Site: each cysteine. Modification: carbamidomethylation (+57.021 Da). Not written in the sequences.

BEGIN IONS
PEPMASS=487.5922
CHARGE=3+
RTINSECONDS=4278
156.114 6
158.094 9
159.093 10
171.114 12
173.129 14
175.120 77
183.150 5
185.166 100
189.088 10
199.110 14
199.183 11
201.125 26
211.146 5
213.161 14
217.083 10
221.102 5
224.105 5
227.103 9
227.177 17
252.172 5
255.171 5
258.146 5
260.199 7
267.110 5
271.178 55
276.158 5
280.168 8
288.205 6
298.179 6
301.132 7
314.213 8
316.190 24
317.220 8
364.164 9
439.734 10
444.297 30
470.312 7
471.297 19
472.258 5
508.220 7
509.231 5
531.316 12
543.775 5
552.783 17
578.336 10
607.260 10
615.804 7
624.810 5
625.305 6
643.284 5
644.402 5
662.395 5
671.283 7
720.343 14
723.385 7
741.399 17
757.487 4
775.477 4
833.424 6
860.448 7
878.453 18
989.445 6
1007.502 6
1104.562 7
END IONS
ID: VIGSPEHYAW(kyn)GIK [fairly high]
Calculated monoisotopic mass: 1459.7460 Da
Mass error: +6.0 ppm
Matched intensity: 33%
Bond coverage: 8 of 12
Precursor neutral mass: 1459.755 Da
Fragment assignments: 159.093 W immonium | 185.166 a2 | 213.161 b2 | 252.172 b3-18 | 258.146 int. IGS | 260.199 y2 | 317.220 y3 | 364.164 int. PEH | 439.734 y7(2+) | 543.775 y9-18(2+) | 552.783 y9(2+) | 578.336 y5 | 615.804 y11-18(2+) | 624.810 y11(2+) | 741.399 y6 | 878.453 y7 | 1007.502 y8 | 1104.562 y9

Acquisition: Species: Bombyx mori. Recorded for this sample: material: whole animal; time: egg, freshly laid (white); stage: egg. Enzyme used for proteolysis: trypsin. Instrument and fragmentation method: Orbitrap Exploris 480, HCD.